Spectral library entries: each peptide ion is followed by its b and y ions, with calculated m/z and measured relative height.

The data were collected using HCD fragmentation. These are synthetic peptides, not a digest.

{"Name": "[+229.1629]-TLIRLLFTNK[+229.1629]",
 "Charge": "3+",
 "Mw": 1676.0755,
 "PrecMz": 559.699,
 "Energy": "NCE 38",
 "ions": [[331.218, 20, "b1"], [357.247, 59, "b4++"], [369.721, 4, "y4++"], [376.276, 46, "y1"], [413.789, 13, "b5++"], [444.302, 48, "b2"], [470.331, 11, "b6++"], [490.319, 67, "y2"], [543.865, 13, "b7++"], [557.386, 26, "b3"], [560.856, 7, "y7++"], [591.366, 100, "y3"], [594.389, 11, "b8++"], [617.398, 11, "y8++"], [651.411, 13, "b9++"], [673.940, 24, "y9++"], [738.435, 80, "y4"], [851.519, 22, "y5"], [964.603, 15, "y6"]]}

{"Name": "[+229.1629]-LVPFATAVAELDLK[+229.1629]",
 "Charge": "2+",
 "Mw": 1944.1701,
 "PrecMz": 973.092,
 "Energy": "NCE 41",
 "ions": [[343.254, 100, "b1"], [376.276, 19, "y1"], [442.323, 50, "b2"], [489.360, 37, "y2"], [539.375, 1, "b3"], [604.387, 8, "y3"], [686.444, 5, "b4"], [717.471, 7, "y4"], [757.481, 4, "b5"], [846.513, 5, "y5"], [858.529, 3, "b6"], [917.551, 8, "y6"], [929.566, 3, "b7"], [1016.619, 3, "y7"], [1028.634, 2, "b8"], [1087.656, 2, "y8"], [1099.671, 1, "b9"], [1188.704, 2, "y9"], [1228.714, 1, "b10"], [1259.741, 1, "y10"], [1503.862, 3, "y12"]]}

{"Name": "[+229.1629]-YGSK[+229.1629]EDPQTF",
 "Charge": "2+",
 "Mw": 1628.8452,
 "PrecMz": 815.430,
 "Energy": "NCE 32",
 "ions": [[393.234, 2, "b1"], [492.245, 4, "y4"], [512.297, 2, "b5++"], [569.811, 100, "b6++"], [618.337, 1, "b7++"], [682.367, 12, "b8++"], [732.890, 7, "b9++"], [1023.588, 1, "b5"], [1138.615, 11, "b6"], [1237.626, 2, "y9"]]}

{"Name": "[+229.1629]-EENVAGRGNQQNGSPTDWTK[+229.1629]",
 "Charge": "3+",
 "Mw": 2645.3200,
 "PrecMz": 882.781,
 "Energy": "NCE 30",
 "ions": [[376.276, 17, "y1"], [663.403, 67, "y3"], [835.906, 33, "b14++"], [976.530, 33, "y6"], [992.470, 100, "b17++"]]}

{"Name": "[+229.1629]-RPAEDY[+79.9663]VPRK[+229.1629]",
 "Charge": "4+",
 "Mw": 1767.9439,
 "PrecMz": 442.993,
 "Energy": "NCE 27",
 "ions": [[193.639, 15, "b1++"], [315.218, 11, "y3++"], [342.206, 17, "b4++"], [376.276, 37, "y1"], [386.271, 6, "b1"], [399.719, 100, "b5++"], [461.901, 15, "y9+++"], [465.232, 42, "b9+++"], [486.267, 80, "y5++"], [521.234, 67, "b6++"], [543.781, 59, "y6++"], [570.768, 45, "b7++"], [608.302, 22, "y7++"], [692.347, 13, "y9++"]]}

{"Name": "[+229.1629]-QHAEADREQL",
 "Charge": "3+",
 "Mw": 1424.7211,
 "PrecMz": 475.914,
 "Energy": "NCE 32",
 "ions": [[132.102, 6, "y1"], [248.147, 100, "b2++"], [283.666, 38, "b3++"], [348.187, 29, "b4++"], [358.229, 37, "b1"], [383.706, 4, "b5++"], [495.288, 59, "b2"], [545.304, 10, "y4"], [566.325, 4, "b3"], [583.791, 8, "b8++"], [647.820, 14, "b9++"], [660.331, 12, "y5"], [731.368, 51, "y6"], [860.411, 53, "y7"], [931.448, 21, "y8"]]}